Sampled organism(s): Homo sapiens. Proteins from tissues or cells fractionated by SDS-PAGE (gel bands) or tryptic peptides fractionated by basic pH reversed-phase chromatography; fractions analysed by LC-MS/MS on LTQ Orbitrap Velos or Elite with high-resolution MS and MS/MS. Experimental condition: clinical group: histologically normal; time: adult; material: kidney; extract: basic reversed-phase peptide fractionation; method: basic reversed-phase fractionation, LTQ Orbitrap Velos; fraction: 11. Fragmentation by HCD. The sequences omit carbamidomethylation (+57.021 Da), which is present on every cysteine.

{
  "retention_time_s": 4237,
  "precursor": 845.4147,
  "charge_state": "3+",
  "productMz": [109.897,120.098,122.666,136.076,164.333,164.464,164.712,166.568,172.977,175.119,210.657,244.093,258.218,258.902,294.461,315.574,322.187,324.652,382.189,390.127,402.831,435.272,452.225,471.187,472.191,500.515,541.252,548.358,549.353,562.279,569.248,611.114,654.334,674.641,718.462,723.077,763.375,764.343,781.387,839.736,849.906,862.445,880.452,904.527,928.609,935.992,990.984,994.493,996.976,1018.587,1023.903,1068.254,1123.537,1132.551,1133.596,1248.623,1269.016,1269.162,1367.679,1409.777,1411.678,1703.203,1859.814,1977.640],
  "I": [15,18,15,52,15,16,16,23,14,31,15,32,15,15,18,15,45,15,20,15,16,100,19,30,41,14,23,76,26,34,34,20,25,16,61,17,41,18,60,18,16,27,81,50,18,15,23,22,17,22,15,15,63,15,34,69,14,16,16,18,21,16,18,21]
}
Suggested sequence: HTNVESLVNEYDDNGEGIILFR
Probability: 0.99
PTMs: none | Elemental formula: C110H168N30O39 | Calculated monoisotopic mass: 2533.2085 Da | Source protein: Protein disulfide-isomerase A3 (PDIA3, P30101) | Position in protein: 186-207 | Organism: Homo sapiens
Explained peaks: immonium Y at 136.076; y(1) at 175.119; int. NE at 244.093; y(2) at 322.187; b(7)-H2O^2 at 382.189; y(3) at 435.272; b(4) at 452.225; y(4) at 548.358; b(10)^2 at 562.279; y(6) at 718.462; b(7)-H2O at 763.375; b(7) at 781.387; precursor-NH3^3 at 839.736; b(8)-H2O at 862.445; b(8) at 880.452; y(8) at 904.527; b(9) at 994.493; b(10) at 1123.537; y(10) at 1133.596; y(11) at 1248.623; y(12) at 1411.678